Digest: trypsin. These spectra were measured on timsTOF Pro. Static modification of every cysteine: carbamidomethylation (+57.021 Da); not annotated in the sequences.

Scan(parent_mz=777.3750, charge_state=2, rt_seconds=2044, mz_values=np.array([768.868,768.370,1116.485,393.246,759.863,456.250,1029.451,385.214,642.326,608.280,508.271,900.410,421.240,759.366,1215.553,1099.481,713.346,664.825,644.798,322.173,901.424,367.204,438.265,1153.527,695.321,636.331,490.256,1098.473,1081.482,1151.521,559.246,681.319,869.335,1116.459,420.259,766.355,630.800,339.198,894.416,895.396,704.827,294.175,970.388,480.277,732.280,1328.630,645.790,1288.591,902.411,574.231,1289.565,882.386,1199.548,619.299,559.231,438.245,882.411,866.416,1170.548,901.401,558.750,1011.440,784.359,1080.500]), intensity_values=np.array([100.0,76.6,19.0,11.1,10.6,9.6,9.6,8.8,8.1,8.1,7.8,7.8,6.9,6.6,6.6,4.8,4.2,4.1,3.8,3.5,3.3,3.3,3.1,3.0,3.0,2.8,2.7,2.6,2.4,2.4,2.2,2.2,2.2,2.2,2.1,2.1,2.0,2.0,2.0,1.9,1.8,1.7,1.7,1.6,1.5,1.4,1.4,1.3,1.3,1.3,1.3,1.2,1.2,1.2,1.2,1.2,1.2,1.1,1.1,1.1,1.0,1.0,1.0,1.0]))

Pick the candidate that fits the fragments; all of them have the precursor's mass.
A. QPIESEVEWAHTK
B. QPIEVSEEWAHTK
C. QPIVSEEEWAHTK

Choice C, QPIVSEEEWAHTK. Looking at matched b and y ions, we get 9 for A, 10 for B and 14 for C.

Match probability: 0.99
Peak assignments: 768.868 is precursor-NH3++; 768.370 is precursor-H2O++; 1116.485 is y9; 456.250 is y4; 1029.451 is y8; 385.214 is y3; 642.326 is y5; 608.280 is y10++; 508.271 is b5-NH3; 900.410 is y7; 421.240 is b4-NH3; 1215.553 is y10; 713.346 is y12++; 664.825 is y11++; 644.798 is b11-H2O++; 322.173 is b3-NH3; 367.204 is y3-H2O; 438.265 is b4; 695.321 is b12-H2O++; 636.331 is b6-H2O; 1098.473 is y9-H2O; 1081.482 is b9-NH3; 1151.521 is b10-H2O; 420.259 is b4-H2O; 766.355 is b7-NH3; 339.198 is b3; 894.416 is b8-H2O; 895.396 is b8-NH3; 704.827 is y12-NH3++; 1328.630 is y11; 1288.591 is b11-H2O; 1289.565 is b11-NH3; 438.245 is y4-H2O; 558.750 is y9++; 1011.440 is y8-H2O